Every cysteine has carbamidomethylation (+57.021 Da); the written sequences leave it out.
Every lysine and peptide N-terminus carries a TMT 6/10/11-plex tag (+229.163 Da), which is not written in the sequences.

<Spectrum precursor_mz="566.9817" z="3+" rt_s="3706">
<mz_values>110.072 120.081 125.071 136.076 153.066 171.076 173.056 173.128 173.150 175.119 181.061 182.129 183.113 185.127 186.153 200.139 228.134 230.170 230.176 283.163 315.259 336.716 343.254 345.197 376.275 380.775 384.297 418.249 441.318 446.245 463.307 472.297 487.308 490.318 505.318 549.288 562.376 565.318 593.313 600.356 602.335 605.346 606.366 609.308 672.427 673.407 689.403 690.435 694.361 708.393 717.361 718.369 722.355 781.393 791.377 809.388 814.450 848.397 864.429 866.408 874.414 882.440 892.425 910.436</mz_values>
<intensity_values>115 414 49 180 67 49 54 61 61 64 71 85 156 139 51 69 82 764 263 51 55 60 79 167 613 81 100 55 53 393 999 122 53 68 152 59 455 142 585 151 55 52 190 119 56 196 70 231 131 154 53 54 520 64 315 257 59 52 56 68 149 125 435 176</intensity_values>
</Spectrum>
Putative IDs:
#1 DTFESTVQVSK | 0.99
Elemental formula: C69[13C]8H125N15[15N]2O25
Theoretical neutral mass: 1697.9242 Da
Error: -0.5 ppm
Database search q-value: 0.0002
Protein: Phosphatidylinositol-3,5-bisphosphate 3-phosphatase MTMR14 (MTMR14, Q8NCE2)
Taxon: Homo sapiens
Measured neutral mass: 1697.923 Da
Residues the ladder does not order: none
Annotated peaks: 120.081: F immonium; 200.139: internal-VQ-CO; 228.134: internal-VQ; 230.170: tag ion; 336.716: y(4)-H2O^2; 345.197: b(1); 376.275: y(1); 418.249: a(2); 446.245: b(2); 463.307: y(2); 562.376: y(3); 565.318: a(3); 593.313: b(3); 672.427: y(4)-H2O; 673.407: y(4)-NH3; 690.435: y(4); 694.361: a(4); 722.355: b(4); 781.393: a(5); 791.377: b(5)-H2O; 809.388: b(5); 882.440: a(6); 892.425: b(6)-H2O; 910.436: b(6)

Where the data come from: Taxonomy: Homo sapiens. The sample: run type: fraction series; material: cells; fraction: 3. Cleavage enzyme: trypsin. Fragment spectra were generated by HCD and measured on Q Exactive HF.